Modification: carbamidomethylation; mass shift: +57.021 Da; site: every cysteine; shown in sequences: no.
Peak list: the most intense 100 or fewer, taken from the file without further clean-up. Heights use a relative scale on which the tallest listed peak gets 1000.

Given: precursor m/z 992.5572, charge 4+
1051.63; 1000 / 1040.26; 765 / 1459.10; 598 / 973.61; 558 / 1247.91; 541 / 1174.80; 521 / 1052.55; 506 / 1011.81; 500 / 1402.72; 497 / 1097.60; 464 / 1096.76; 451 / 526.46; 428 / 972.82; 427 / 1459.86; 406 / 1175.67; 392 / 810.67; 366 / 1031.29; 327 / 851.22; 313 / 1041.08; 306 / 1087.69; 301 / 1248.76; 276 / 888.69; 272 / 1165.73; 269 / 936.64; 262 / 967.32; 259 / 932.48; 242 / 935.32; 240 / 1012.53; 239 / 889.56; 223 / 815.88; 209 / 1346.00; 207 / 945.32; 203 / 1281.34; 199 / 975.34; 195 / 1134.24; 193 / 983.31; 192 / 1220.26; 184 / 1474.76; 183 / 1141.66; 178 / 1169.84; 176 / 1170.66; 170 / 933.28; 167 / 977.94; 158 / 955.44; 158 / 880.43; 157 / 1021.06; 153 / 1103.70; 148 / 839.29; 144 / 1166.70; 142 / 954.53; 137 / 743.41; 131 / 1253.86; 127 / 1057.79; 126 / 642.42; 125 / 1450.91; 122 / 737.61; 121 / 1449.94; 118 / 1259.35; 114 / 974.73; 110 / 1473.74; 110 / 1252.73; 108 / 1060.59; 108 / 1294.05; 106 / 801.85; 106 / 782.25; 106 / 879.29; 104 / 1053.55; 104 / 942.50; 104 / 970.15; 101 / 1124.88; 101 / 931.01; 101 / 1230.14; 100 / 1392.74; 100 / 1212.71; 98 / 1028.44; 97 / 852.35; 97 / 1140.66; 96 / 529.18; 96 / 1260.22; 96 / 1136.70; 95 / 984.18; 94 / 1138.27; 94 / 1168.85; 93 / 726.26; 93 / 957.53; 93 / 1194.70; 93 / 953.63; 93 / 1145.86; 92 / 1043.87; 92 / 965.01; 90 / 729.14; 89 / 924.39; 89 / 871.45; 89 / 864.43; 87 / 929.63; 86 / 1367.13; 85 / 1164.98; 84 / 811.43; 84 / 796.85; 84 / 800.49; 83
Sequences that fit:
  LTNAELTGGTFSLSNIGVIGGTYARPVILPPEVAIGALGK, strong, 90%
Modifications: none
Theoretical neutral mass: 3966.1830 Da
Precursor error: +4.2 ppm
Intensity explained: 37%
Backbone bonds with an ion: 16 of 39
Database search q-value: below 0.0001
Matched peaks: y(11)^2 526.46, b(5) 529.18, b(6) 642.42, b(7) 743.41, b(8) 800.49, y(17)^2 851.22, y(10) 954.53, b(20)^2 973.61, y(20)^2 1011.81, y(21)^2 1040.26, y(11) 1051.63, y(22)^2 1096.76, b(23)^2 1134.24, b(24)^2 1169.84, y(24)^2 1174.80, b(25)^2 1247.91, b(27)^2 1346.00, b(14) 1392.74, b(28)^2 1402.72, b(29)^2 1459.10, y(15) 1473.74

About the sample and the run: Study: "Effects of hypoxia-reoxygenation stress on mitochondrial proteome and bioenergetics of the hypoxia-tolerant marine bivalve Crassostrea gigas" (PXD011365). The origin of the sample is Magallana gigas. Recorded for this sample: material: gill mitochondria; extract: phosphoprotein-enriched mitochondrial proteins. Proteolytic enzyme: trypsin. Fragmented by CID. Fragment tolerance: 0.5 m/z.